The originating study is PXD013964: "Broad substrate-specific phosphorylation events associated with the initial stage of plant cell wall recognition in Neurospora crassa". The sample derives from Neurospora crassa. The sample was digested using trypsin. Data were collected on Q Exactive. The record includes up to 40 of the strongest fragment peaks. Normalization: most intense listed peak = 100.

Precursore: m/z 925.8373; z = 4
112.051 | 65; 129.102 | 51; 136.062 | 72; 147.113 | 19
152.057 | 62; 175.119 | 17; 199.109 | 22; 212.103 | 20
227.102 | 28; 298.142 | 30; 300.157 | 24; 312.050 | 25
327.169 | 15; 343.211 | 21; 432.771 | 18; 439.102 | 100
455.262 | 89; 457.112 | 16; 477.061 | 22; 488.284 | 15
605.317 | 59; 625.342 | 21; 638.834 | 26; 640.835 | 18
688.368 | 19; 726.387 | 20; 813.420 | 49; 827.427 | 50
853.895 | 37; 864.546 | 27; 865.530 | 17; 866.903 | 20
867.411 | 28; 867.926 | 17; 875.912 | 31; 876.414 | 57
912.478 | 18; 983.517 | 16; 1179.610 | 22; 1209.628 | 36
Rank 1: KEQQGQS[Phospho]DEDS[Phospho]EEEDS[Phospho]DDEAPEAVSTHAAQAK [fair]
Measured neutral mass: 3699.320 Da
Assigned peaks: y1 at 147.113, y5 at 488.284, y6 at 625.342, y7 at 726.387, y8 at 813.420, y9 at 912.478, y10 at 983.517, y12 at 1209.628, y12(2+) at 605.317, y13(2+) at 640.835, y1-18 at 129.102, int EAP at 298.142, int EAV at 300.157